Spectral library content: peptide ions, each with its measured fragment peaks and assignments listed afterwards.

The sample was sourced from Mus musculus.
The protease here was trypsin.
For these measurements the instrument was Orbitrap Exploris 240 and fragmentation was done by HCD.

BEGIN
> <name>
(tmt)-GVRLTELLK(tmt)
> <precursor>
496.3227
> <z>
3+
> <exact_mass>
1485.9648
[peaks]
[112.085 52] R-NH3 immonium
[115.085 46]
[120.079 98]
[140.080 51]
[175.116 113]
[188.157 58]
[218.147 99]
[219.143 67]
[230.167 391] intact tag
[271.680 195] b3++
[358.260 51] a2
[361.227 59]
[370.232 57] b5-NH3++
[376.270 589] y1
[386.254 151] b2
[403.280 71]
[429.268 221]
[443.265 269] b6++
[481.646 98]
[485.809 112]
[489.352 624] y2
[499.806 127] b7++
[500.332 63]
[525.327 361] b3-NH3
[542.350 90] y7-H2O++
[556.347 97] b8++
[558.336 142]
[565.352 214]
[602.435 371] y3
[610.415 71]
[629.398 160]
[638.409 226] b4-NH3
[642.904 51]
[650.352 58]
[656.405 146]
[664.917 594]
[665.416 999]
[671.418 96]
[695.428 54]
[713.464 56] y4-H2O
[721.444 103]
[731.474 172] y4
[739.454 162] b5-NH3
[832.520 157] y5
[834.469 157]
[837.479 75]
[838.476 84]
[840.501 80]
[857.526 46] a6
[868.495 313] b6-NH3
[885.520 181] b6
[945.603 92] y6
[970.609 55] a7
[972.572 50]
[981.577 106] b7-NH3
[998.603 98] b7
[1083.694 110] y7-H2O
[1111.685 66] b8
[1153.676 49]
[1155.677 51]
[1170.700 224]
[1172.698 265]
[1176.721 78]
[1178.717 82]
END
Estimated probability: 99%

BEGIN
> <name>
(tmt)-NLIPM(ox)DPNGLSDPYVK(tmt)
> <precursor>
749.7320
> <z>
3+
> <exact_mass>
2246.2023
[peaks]
[110.070 108]
[120.079 114]
[136.074 135] Y immonium
[143.116 28]
[159.074 33]
[175.116 43]
[181.095 28]
[184.105 34] int PN-CO
[185.089 30] int DP-CO
[212.099 105] int PN
[213.083 50] int DP
[228.103 34]
[230.166 280] intact tag
[233.125 131] int PY-CO
[245.091 67] int PM(ox)
[248.176 97]
[261.120 87] int PY
[269.120 107] int PNG
[296.119 54]
[337.182 84]
[344.208 146] b1
[354.208 33]
[360.117 201] int PM(ox)D
[368.228 34] y4++
[376.270 443] y1
[384.145 31] int DPNG
[410.691 28]
[429.296 114] a2
[456.310 28]
[457.290 668] b2
[475.337 341] y2
[489.353 37]
[521.284 57]
[523.334 73]
[536.309 30]
[542.378 181] a3
[564.232 42]
[569.370 49]
[570.373 999] b3
[571.209 48] int PM(ox)DPN
[584.259 37] int PNGLSD
[584.862 30]
[609.316 28]
[628.228 74] int PM(ox)DPNG
[636.418 29]
[638.397 194] y3
[678.318 46]
[705.328 38]
[712.305 44]
[723.447 35]
[735.448 906] y4
[769.325 96]
[814.458 32] b5
[827.361 45]
[850.473 47] y5
[861.488 30]
[863.432 29]
[865.484 162] b6-CH4SO
[929.481 155] b6
[937.504 115] y6
[965.442 31]
[1039.433 54]
[1107.611 29] y8
[1163.538 37]
END
Estimated probability: 99%